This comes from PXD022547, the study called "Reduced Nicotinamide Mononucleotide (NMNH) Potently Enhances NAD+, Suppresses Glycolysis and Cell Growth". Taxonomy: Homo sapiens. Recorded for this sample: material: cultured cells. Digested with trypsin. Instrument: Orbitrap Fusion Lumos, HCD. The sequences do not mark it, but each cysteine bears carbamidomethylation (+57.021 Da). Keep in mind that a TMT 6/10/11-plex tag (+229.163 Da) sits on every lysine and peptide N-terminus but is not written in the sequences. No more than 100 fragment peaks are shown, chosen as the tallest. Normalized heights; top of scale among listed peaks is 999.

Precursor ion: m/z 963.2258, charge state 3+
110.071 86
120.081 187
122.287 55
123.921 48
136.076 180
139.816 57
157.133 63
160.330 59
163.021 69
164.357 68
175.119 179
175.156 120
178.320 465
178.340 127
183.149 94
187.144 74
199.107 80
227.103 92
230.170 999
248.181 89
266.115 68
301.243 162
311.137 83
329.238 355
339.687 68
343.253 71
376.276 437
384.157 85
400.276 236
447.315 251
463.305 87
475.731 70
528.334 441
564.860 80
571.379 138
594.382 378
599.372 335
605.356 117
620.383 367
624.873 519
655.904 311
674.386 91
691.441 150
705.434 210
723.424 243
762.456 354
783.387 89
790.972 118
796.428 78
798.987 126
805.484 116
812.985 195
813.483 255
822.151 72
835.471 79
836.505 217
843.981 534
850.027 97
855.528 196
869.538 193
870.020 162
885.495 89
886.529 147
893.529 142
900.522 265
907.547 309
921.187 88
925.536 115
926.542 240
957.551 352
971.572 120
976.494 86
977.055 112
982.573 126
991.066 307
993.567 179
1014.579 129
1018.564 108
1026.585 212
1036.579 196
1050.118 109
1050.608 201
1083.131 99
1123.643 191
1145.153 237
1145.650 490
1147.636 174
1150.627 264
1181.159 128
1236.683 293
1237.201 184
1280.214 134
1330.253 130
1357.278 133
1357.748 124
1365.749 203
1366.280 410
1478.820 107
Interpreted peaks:
- 376.28: y1
- 447.32: y2
- 594.38: y3
- 723.42: y4
- 836.51: y5
- 907.55: y6
- 1036.58: y7
- 1150.63: y8
- 1478.82: y11
- 1145.15: y16^2
- 1280.21: y19^2
- 329.24: b1
- 400.28: b2
- 528.33: b3
- 599.37: b4
- 620.38: b7^2
- 655.90: b8^2
- 705.43: b9^2
- 762.46: b10^2
- 812.99: b11^2
- 869.54: b12^2
- 926.54: b13^2
- 991.07: b14^2
- 1026.59: b15^2
- 1083.13: b16^2
- 1147.64: b17^2
- 1018.56: y7-H2O
- 301.24: a1
- 571.38: a4
- 957.55: prec-NH3^3
- 120.08: immonium F
- 230.17: whole tag
- 813.48: b11^2 13C
- 1145.65: y16^2 13C
Proposed peptides:
1. VAQAPWKAVNTLNEALEFAK (high)
Calculated monoisotopic mass: 2886.6576 Da | Bond coverage: 17 of 19 | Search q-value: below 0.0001 | Protein match: Carbamoyl-phosphate synthase [ammonia], mitochondrial (CPS1, P31327) | Location: 1101-1120 | Protein's organism: Homo sapiens | Neutral mass: 2886.656 Da | Order not shown by the fragments: P5-K7